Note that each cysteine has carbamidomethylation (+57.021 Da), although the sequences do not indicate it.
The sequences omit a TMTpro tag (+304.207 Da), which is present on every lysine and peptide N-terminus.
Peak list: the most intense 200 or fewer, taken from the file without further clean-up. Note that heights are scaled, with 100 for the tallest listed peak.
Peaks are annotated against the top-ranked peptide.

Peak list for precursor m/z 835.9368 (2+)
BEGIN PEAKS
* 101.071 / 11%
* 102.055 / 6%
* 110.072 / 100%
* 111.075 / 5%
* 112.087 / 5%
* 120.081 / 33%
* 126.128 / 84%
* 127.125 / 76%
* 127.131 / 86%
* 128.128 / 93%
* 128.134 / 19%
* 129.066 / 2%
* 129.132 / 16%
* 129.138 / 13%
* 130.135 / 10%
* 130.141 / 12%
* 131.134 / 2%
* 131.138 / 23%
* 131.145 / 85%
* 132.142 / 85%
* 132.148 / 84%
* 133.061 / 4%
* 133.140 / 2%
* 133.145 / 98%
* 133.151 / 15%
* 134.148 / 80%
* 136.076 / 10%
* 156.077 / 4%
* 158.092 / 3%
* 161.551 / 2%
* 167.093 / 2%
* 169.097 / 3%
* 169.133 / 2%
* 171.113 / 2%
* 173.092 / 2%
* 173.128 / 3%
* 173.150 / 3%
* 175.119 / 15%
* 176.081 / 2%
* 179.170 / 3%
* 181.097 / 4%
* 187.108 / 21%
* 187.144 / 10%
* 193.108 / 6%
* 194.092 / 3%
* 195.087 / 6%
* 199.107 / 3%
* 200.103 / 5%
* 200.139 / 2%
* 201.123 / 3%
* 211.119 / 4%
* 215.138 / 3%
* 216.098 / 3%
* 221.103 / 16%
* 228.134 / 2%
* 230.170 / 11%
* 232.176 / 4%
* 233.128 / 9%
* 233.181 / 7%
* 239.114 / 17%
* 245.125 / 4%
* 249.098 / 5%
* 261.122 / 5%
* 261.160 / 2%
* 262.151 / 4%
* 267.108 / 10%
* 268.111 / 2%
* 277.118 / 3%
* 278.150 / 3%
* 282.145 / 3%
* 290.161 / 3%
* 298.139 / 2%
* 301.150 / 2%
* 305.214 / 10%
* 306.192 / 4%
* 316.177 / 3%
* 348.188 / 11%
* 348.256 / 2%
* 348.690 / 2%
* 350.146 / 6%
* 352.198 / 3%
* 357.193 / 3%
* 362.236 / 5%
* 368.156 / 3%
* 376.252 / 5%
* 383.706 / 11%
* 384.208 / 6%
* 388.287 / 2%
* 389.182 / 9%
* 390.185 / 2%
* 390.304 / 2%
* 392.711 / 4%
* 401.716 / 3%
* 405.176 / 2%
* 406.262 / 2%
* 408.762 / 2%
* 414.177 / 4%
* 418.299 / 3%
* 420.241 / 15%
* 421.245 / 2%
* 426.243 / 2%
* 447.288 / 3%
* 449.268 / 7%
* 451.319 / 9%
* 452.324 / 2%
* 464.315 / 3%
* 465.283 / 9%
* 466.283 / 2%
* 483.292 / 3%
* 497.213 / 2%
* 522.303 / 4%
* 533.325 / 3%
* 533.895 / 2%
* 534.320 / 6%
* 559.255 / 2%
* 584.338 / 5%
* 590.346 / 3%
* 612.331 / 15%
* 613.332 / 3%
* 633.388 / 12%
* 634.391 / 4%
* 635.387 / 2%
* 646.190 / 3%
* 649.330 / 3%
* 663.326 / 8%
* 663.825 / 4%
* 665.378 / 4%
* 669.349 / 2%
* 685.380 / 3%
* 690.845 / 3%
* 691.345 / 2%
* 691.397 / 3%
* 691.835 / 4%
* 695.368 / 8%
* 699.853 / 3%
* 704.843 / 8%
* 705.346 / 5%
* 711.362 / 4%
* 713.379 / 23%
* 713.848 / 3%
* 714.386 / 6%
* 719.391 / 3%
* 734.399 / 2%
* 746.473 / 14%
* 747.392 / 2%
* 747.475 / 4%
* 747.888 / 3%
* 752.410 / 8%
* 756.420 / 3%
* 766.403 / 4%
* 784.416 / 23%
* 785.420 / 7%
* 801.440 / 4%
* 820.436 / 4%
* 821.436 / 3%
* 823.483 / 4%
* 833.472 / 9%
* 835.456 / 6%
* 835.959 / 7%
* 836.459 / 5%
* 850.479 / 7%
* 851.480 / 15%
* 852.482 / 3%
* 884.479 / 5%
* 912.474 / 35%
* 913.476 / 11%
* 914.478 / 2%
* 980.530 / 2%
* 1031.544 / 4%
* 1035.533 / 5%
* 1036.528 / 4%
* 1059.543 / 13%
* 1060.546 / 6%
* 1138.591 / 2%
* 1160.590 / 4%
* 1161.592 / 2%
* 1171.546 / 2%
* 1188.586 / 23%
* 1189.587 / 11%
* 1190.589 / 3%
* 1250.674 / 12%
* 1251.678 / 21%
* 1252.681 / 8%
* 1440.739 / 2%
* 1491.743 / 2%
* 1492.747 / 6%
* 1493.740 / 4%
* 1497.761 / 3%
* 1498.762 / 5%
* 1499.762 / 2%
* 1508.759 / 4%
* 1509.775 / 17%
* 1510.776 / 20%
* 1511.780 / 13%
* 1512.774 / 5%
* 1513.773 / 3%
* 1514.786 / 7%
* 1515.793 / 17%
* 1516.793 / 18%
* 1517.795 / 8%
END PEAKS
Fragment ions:
ion	m/z
y(4)+	483.292
b(1)+	362.236
b(2)+	449.268
b(3)+	612.331
b(4)+	713.379
b(5)+	784.416
b(6)+	912.474
b(7)+	1059.543
b(8)+	1188.586
b(9)++	663.326
b(10)++	713.848
y(4)-H2O+	465.283
b(4)-H2O+	695.368
b(5)-H2O+	766.403
b(10)-H2O++	704.843
a(3)+	584.338
a(4)+	685.380
a(5)+	756.420
a(6)+	884.479
a(7)+	1031.544
a(8)+	1160.590
TAQ internal	301.150
EHT-H2O internal	350.146
HTI internal	352.198
EHT internal	368.156
QFE internal	405.176
FEH internal	414.177
Q immonium	101.071
E immonium	102.055
H immonium	110.072
F immonium	120.081
Y immonium	136.076
tag ion	305.214
tag reporter	126.128
tag reporter	127.125
tag reporter	127.131
tag reporter	128.128
tag reporter	128.134
tag reporter	129.132
tag reporter	129.138
tag reporter	130.135
tag reporter	130.141
tag reporter	131.134
tag reporter	131.138
tag reporter	131.145
tag reporter	132.142
tag reporter	132.148
tag reporter	133.140
tag reporter	133.145
tag reporter	133.151
tag reporter	134.148
H immonium 13C	111.075
y(4)-H2O+ 13C	466.283
b(3)+ 13C	613.332
b(9)++ 13C	663.825
b(10)-H2O++ 13C	705.346
b(4)+ 13C	714.386
b(5)+ 13C	785.420
b(6)+ 13C	913.476
b(6)+ 13C2	914.478
b(7)+ 13C	1060.546
a(8)+ 13C	1161.592
b(8)+ 13C	1189.587
b(8)+ 13C2	1190.589
Top hit: GSYTAQFEHTIL 99%
Elemental formula: C70[13C]7H116N16[15N]2O23 | Monoisotopic mass: 1669.8636 Da | Error: -2.7 ppm | Intensity explained: 65% | Backbone bonds with an ion: 10 of 11 | From protein: Methionine aminopeptidase 2 (METAP2, P50579) | Protein positions: 452-463 | Order not fixed by the main ion series: none

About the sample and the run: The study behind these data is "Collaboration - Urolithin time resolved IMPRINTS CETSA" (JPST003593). The origin of the sample is Homo sapiens. Sample conditions: strain: HEK293; material: cells; fraction: 8. For digestion, trypsin was used. The fragmentation method was HCD, and the measurements were made on Q Exactive.